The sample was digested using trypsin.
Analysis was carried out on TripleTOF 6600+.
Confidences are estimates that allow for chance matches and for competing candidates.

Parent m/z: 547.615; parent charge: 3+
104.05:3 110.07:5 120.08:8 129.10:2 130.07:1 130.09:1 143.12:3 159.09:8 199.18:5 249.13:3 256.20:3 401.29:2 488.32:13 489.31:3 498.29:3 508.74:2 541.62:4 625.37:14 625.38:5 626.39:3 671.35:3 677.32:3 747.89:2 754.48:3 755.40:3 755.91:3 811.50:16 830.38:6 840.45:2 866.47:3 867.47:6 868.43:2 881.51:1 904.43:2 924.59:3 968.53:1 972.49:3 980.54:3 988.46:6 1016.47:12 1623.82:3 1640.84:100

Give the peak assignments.
401.29 [y3 +LIR], 488.32 [y4 +S], 625.38 [y5 +H], 498.29 [y8^2 +ALW], 755.40 [y13^2], 830.38 [b8], 1016.47 [b9 +W], 508.74 [b9^2], 677.32 [b12^2 +HSL], 541.62 [precursor-18^3], 1640.84 [precursor], 104.05 [imm M], 110.07 [imm H], 159.09 [imm W]

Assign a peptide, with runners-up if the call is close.
#1 MGGDREALWHSLIR [99%]

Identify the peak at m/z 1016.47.
At m/z 1016.47: b9, corresponding to the first 9 residues (MGGDREALW), charge 1+.

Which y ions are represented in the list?
y3, y4, y5, y8 and y13.